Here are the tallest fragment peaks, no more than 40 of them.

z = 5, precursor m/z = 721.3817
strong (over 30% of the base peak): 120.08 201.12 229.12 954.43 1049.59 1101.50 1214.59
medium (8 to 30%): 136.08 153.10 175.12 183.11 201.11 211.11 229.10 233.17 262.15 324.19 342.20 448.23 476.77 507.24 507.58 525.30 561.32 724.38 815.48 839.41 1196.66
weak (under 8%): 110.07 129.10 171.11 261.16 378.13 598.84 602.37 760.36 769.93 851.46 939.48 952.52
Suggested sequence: LGIPMIYGIDAVHGHNNVYGATIFPHNVGLGVTR
Conf.: 0.90
PTMs: none
Molecular formula: C164H252N46O44S
Mass error: +2.9 ppm
Cleavages seen: 9 of 33
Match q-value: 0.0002
Precursor neutral mass: 3601.872 Da
Order not fixed by the main ion series: L1-G2, I3-V18, G20-I23, N27-V28, G29-T33
Fragment ions:
ion	m/z
imm. F	120.08
y10	1049.59
imm. Y	136.08
y10++	525.30
b2-H2O	153.10
y11	1196.66
y1	175.12
y9++	476.77
y8	815.48
imm. H	110.07
y16++	851.46
b2	171.11
y6	602.37
y15++	769.93
y11++	598.84
y9	952.52
Another precursor seems to contribute: EVIFDDYLWSR, 2+, precursor 721.85. Ions: y2 262.15, y3 448.23, y4 561.32, y5 724.38, y6 839.41, y7 954.43, y8 1101.50, y9 1214.59

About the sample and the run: The protease here was trypsin. The fragmentation method was HCD.